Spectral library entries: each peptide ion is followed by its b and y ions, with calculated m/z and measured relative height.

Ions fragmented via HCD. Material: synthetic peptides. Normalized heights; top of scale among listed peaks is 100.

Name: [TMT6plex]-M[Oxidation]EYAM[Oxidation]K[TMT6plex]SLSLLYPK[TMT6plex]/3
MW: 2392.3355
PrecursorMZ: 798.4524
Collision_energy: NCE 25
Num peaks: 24
237.168 2 y2++
376.276 9 y1
377.206 6 b1
473.328 100 y2
506.248 6 b2
622.825 6 b6++
636.392 51 y3
666.341 12 b7++
669.312 2 b3
722.883 32 b8++
749.476 28 y4
753.987 4 y9++
766.399 41 b9++
822.941 38 b10++
827.504 5 y10++
862.560 12 y5
863.023 5 y11++
879.483 77 b11++
944.555 9 y12++
949.592 20 y6
961.014 82 b12++
1009.076 8 y13++
1062.676 5 y7
1149.708 4 y8

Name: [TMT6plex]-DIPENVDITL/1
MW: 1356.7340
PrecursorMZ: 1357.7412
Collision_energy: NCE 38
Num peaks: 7
345.197 100 b1
458.281 43 b2
555.334 5 b3
684.377 11 b4
798.419 15 b5
897.488 3 b6
1012.515 16 b7

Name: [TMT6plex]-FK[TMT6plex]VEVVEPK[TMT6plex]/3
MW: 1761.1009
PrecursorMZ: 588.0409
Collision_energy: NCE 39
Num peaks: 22
237.168 6 y2++
367.752 14 b2++
376.276 17 y1
377.239 6 b1
417.286 11 b3++
473.328 100 y2
481.807 92 b4++
531.342 45 b5++
580.876 36 b6++
602.371 17 y3
645.397 38 b7++
693.442 7 y8++
701.440 15 y4
734.497 3 b2
800.508 9 y5
833.565 2 b3
929.551 5 y6
962.608 6 b4
1028.619 2 y7
1061.676 5 b5
1160.744 4 b6
1289.787 5 b7

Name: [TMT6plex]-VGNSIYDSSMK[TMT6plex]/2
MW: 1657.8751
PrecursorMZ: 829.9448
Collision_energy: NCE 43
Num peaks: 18
329.239 81 b1
376.276 84 y1
386.260 46 b2
500.303 77 b3
507.316 33 y2
587.335 100 b4
594.348 30 y3
681.380 73 y4
700.419 32 b5
796.407 24 y5
863.482 11 b6
959.471 19 y6
978.509 36 b7
1065.541 5 b8
1072.555 3 y7
1152.573 4 b9
1159.587 3 y8
1330.651 4 y10

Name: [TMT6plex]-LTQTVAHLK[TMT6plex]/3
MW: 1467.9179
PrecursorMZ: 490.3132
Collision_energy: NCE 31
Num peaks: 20
313.713 65 y3++
343.254 4 b1
349.232 22 y4++
376.276 61 y1
398.766 4 y5++
444.302 5 b2
449.290 2 y6++
489.360 100 y2
490.790 35 b7++
547.332 9 b8++
563.843 4 y8++
572.361 19 b3
626.419 46 y3
673.408 51 b4
697.456 32 y4
772.477 31 b5
796.524 4 y5
843.514 65 b6
897.572 1 y6
980.573 1 b7

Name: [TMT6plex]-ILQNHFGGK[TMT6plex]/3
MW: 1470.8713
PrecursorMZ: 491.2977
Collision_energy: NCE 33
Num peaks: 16
319.197 2 y4++
343.254 9 b1
376.276 4 y1
387.727 9 y5++
418.253 32 b5++
433.297 11 y2
456.338 10 b2
490.319 100 y3
491.787 6 b6++
520.298 2 b7++
565.319 1 y8++
584.397 21 b3
637.387 53 y4
698.440 52 b4
774.446 2 y5
835.499 5 b5

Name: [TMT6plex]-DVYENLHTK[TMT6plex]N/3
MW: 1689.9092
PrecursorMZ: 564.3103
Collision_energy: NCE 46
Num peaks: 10
345.197 73 b1
364.716 3 y4++
444.266 90 b2
490.319 29 y2
591.366 42 y3
607.329 78 b3
728.425 9 y4
736.371 100 b4
850.414 89 b5
963.498 14 b6

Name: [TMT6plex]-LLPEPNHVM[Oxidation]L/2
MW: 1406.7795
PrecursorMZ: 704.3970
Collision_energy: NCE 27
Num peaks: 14
279.137 12 y2
343.254 15 b1
378.206 15 y3
456.338 27 b2
515.265 9 y4
515.798 100 b7++
565.332 100 b8++
638.850 70 b9++
682.434 30 b4
726.360 15 y6
893.529 18 b6
952.456 9 y8
1030.588 9 b7
1129.657 3 b8